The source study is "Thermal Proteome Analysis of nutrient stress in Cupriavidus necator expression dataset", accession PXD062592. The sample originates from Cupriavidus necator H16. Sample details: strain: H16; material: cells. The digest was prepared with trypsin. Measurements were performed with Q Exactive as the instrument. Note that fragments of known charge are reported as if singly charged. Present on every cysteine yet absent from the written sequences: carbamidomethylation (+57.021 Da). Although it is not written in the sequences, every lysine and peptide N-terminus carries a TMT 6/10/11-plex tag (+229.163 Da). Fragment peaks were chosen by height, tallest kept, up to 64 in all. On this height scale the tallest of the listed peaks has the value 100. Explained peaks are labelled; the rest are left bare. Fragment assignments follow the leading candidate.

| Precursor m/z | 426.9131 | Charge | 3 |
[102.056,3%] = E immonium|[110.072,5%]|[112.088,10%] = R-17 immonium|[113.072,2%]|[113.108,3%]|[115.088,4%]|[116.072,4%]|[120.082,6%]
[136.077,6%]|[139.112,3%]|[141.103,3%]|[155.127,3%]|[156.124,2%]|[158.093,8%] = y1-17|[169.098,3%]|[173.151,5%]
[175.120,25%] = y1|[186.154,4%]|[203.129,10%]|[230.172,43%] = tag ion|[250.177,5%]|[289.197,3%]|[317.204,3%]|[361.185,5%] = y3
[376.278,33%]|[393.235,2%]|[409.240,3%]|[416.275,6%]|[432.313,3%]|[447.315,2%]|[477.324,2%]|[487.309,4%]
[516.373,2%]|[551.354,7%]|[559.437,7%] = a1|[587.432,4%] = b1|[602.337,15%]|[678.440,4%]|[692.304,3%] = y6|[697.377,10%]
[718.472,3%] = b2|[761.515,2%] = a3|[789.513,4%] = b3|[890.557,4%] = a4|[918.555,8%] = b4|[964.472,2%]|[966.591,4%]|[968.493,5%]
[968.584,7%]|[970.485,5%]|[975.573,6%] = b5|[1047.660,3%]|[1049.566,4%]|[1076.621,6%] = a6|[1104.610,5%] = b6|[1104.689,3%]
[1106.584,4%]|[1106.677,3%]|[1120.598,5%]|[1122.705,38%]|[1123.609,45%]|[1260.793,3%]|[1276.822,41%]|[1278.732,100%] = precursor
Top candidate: KMAEGER (very likely)
Modified residues: only the fixed ones
Monoisotopic mass: 1277.7168 Da
Error: +0.6 ppm
Share of listed intensity explained: 42%
Bonds covered: 6 of 6
Order not shown by the fragments: none